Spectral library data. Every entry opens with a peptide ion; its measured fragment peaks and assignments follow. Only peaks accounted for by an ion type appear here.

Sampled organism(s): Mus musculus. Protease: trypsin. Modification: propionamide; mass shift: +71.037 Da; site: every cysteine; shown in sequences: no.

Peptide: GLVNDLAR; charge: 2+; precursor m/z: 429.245
```
687.3776[158] = y6
588.3090[308] = y5
571.2806[56] = y5-17
474.2635[105] = y4
359.2388[150] = y3
329.1435[33] = internal-VND
246.1566[78] = y2
242.1866[34] = a3
214.1188[42] = internal-VN
213.1575[28] = internal-LV
185.1653[34] = internal-LV-28
175.1178[130] = y1
171.1123[279] = b2
143.1176[548] = a2
112.0872[29] = R-17 immonium
86.0967[1000] = L/I immonium
72.0812[582] = V immonium
```
Confidence: secure

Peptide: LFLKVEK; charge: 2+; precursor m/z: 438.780
```
763.4630[77] = y6
616.3997[213] = y5
503.3185[92] = y4
382.2377[86] = y6(2+)
375.2227[95] = y3
276.1553[42] = y2
261.1603[169] = b2
233.1638[400] = a2
147.1119[290] = y1
130.0856[182] = y1-17
129.1021[503] = y1-18
120.0805[683] = F immonium
86.0966[1000] = L/I immonium
84.0810[297] = K-17 immonium
72.0813[167] = V immonium
```
Confidence: secure

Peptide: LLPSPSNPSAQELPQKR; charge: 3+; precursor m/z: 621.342
```
1153.6190[348] = y10
898.5085[178] = y7
818.4131[300] = y15(2+)
769.8895[149] = y14(2+)
726.3821[734] = y13(2+)
641.4075[184] = y5
577.3196[471] = y10(2+)
545.9522[155] = y15(3+)
528.3217[833] = y4
483.2213[238] = internal-PSPSN
299.1339[215] = internal-PSN
281.1246[200] = internal-PSN-18
227.1754[290] = b2
199.1806[1000] = a2
175.1188[291] = y1
```
Confidence: secure

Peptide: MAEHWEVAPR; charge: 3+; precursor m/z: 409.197
```
757.3978[545] = y6
571.3168[473] = y5
553.3146[48] = y5-18
547.7662[98] = y9(2+)
447.7298[254] = y7(2+)
442.2744[335] = y4
370.6897[46] = y6-17(2+)
343.2077[244] = y3
338.1454[280] = internal-AEH
324.1440[58] = internal-HW
320.1352[131] = internal-AEH-18
296.1491[67] = internal-HW-28
272.1710[169] = y2
267.1084[162] = internal-EH
255.1462[141] = y2-17
249.0970[142] = internal-EH-18
175.1187[194] = y1
175.0900[146] = a2
159.0915[265] = W immonium
110.0714[570] = H immonium
104.0531[1000] = M immonium
102.0555[60] = E immonium
```
Confidence: secure